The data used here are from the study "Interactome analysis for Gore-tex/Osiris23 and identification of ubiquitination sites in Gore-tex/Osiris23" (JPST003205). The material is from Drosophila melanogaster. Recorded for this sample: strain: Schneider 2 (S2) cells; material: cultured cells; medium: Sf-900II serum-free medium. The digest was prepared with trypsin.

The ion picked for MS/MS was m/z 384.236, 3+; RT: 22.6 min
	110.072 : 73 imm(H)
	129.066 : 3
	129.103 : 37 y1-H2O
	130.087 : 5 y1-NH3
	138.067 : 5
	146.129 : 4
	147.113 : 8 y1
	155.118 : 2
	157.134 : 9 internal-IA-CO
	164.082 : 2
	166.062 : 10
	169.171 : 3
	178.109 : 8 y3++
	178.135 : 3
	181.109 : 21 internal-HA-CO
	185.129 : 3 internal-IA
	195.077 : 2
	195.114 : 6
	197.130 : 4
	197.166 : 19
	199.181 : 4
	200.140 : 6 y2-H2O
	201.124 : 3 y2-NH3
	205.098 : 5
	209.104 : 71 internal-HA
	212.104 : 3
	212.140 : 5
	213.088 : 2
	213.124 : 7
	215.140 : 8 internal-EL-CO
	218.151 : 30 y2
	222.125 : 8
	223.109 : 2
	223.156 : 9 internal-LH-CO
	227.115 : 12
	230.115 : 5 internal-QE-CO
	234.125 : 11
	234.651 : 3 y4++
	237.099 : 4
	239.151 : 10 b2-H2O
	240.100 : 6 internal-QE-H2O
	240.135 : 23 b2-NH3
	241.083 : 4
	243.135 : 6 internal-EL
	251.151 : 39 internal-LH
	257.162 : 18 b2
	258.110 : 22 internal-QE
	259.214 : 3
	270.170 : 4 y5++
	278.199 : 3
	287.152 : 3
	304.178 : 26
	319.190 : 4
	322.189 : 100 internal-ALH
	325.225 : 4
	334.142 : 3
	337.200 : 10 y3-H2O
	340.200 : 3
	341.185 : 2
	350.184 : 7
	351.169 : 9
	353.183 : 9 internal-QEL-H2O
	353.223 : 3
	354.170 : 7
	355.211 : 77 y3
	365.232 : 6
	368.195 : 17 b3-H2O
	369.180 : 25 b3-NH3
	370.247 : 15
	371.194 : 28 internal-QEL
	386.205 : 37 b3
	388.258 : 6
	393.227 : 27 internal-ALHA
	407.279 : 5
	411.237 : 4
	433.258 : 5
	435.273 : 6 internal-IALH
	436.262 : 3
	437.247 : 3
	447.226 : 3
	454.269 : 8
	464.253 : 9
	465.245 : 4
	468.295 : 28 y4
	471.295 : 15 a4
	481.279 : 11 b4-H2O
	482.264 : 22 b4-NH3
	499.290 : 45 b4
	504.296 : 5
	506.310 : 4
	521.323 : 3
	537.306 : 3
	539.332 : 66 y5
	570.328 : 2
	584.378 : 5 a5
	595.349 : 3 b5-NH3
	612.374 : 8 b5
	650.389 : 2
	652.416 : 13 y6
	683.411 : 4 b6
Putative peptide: KQELIALHAK
Chance of being right: 0.99
Chemical formula: C52H91N15O14; Theoretical neutral mass: 1149.6870 Da; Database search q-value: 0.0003; Taxon: Drosophila melanogaster; Precursor neutral mass: 1149.686 Da; Residues the ladder does not order: K1-Q2